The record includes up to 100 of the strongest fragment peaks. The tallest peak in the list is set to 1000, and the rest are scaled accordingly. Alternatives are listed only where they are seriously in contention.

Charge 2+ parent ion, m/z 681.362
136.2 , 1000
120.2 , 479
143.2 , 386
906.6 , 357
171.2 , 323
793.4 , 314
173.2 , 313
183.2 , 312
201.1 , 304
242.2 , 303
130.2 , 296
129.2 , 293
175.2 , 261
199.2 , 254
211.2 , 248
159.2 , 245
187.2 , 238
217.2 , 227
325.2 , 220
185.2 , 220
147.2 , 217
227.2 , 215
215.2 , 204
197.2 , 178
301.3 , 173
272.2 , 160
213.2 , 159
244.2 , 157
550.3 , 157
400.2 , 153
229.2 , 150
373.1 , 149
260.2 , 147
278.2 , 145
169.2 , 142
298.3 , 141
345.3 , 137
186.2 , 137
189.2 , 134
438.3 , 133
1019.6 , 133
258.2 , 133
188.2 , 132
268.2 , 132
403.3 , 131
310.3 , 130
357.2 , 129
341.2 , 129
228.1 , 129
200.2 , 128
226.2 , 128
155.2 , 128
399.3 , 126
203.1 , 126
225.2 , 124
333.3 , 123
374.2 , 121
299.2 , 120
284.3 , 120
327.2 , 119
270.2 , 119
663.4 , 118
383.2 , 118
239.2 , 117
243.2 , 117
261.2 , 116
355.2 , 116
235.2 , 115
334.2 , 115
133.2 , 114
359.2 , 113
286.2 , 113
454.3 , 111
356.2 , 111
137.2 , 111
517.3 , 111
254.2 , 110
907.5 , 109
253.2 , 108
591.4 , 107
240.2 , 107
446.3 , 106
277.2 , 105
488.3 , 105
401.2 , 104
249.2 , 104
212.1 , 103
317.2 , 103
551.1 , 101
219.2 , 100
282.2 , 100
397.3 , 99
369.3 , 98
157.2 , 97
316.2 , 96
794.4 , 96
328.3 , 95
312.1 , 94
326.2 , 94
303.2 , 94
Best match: GIATLINEFNNR [0.99]
Mods: none
Chemical formula: C59H96N18O19
Theoretical neutral mass: 1360.7099 Da
Bond coverage: 8 of 11
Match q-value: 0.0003
Species: Apis mellifera
Order not shown by the fragments: G1-I2, N7-E8
What each peak is: 120.2 is Imm-F, 143.2 is a2, 906.6 is y7, 171.2 is b2, 793.4 is y6, 242.2 is b3, 175.2 is y1, 325.2 is b4-H2O, 272.2 is y2-NH3, 550.3 is y4, 438.3 is b5-H2O, 1019.6 is y8, 403.3 is y3, 907.5 is y7 13C, 157.2 is y1-H2O, 794.4 is y6 13C

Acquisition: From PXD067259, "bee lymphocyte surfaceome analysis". The sample derives from Apis mellifera. Conditions of this sample: material: hemocytes; extract: cell-surface tryptic shaving peptides. Protease used: trypsin. MS instrument: Orbitrap Exploris 240 | fragmentation: HCD. MS2 resolution: low (0.5 m/z tolerance).